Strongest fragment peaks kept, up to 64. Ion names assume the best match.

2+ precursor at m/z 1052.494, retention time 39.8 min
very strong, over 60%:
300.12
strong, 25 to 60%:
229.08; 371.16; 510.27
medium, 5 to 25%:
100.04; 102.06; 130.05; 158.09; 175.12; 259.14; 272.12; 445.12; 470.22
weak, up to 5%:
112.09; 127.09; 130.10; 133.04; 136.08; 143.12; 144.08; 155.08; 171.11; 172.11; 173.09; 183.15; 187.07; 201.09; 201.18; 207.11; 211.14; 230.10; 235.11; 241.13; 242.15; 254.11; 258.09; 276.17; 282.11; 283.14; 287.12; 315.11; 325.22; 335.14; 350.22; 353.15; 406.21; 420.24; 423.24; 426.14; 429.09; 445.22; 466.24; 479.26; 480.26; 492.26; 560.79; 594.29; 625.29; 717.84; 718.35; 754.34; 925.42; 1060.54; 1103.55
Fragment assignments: b3 300.12 | b2 229.08 | b4 371.16 | y4 510.27 | y1 175.12 | b1 100.04 | a3 272.12 | immonium E 102.06 | y2-NH3 259.14 | b5 470.22 | y1-NH3 158.09 | internal-SF-CO 207.11 | internal-PC(cam) 258.09 | internal-GP-CO 127.09 | internal-GPC(cam) 315.11 | internal-AV 171.11 | immonium C(cam) 133.04 | internal-PL-CO 183.15 | a2 201.09 | internal-GP 155.08 | y5 625.29 | internal-AV-CO 143.12 | immonium R-NH3 112.09 | b3-H2O 282.11 | y2 276.17 | y6 754.34 | internal-AAV 242.15 | y9-NH3 1103.55 | b4-H2O 353.15 | y12++ isotope 718.35 | y12++ 717.84 | internal-PL 211.14 | y4-H2O 492.26 | internal-SF 235.11 | y3 423.24 | y3-NH3 406.21 | internal-EG 187.07 | y9++ 560.79
Peptide candidates:
  (ac)-GEAAVAEGPC(cam)PLREDSFTR, 99%
PTMs: acetylation on the N-terminus and carbamidomethylation on C10
Elemental formula: C88H138N26O32S
Calculated mass: 2102.9691 Da
Explained intensity: 85%
Cleavages seen: 13 of 18
Protein: Kaptin (Actin binding protein) (Predicted), isoform CRA_a (Kptn, B2RYG4)
Location: 2-20

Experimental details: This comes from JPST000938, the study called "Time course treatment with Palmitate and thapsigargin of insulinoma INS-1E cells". The sample derives from Rattus rattus. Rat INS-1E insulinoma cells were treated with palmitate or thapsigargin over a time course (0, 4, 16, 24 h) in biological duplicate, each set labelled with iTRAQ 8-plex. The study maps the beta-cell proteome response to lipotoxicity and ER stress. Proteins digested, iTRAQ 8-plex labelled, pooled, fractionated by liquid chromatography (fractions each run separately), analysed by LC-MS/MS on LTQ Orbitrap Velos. Sample details: material: INS-1E insulinoma cells; strain: INS-1E. The proteins underwent trypsin digestion. Mass spectrometer LTQ Orbitrap Velos, fragmentation HCD.